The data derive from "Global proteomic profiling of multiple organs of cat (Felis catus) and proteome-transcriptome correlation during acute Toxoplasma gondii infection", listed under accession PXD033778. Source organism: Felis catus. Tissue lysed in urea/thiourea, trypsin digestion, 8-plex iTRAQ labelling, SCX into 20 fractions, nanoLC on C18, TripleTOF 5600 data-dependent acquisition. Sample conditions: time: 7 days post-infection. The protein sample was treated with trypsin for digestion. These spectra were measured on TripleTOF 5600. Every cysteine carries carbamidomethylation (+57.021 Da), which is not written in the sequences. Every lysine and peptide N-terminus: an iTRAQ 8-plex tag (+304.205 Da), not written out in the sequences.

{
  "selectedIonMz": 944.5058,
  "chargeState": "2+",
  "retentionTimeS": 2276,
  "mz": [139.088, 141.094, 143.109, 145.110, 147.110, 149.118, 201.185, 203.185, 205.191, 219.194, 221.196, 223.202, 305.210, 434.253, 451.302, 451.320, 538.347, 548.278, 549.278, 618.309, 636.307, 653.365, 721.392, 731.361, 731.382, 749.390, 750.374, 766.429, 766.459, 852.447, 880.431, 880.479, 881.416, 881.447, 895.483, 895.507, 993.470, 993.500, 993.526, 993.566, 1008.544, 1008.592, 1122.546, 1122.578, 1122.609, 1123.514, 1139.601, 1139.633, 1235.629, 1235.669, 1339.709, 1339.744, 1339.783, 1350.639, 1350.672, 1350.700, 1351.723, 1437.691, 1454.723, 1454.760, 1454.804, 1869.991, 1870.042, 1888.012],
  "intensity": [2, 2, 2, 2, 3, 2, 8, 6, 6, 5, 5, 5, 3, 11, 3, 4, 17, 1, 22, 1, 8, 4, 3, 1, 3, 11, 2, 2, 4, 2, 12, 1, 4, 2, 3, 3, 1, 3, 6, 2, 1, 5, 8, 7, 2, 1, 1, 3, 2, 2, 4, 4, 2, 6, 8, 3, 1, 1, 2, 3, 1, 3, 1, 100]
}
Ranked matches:
1) EDSLMLELDSK, 0.99
Chemical formula: C67[13C]14H138N18[15N]2O28S
Explained intensity: 68%
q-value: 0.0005
Observed mass: 1886.997 Da
Order not shown by the fragments: none
Peak labels:
305.210	whole tag
434.253	b1
451.320	y1
538.347	y2
549.278	b2
618.309	b3-H2O
636.307	b3
653.365	y3
731.382	b4-H2O
749.390	b4
766.459	y4
880.431	b5
895.507	y5
993.526	b6
1008.592	y6
1122.578	b7
1122.609	y7-NH3
1139.633	y7
1235.669	b8
1339.744	y9
1350.672	b9
1437.691	b10
1454.760	y10
1888.012	precursor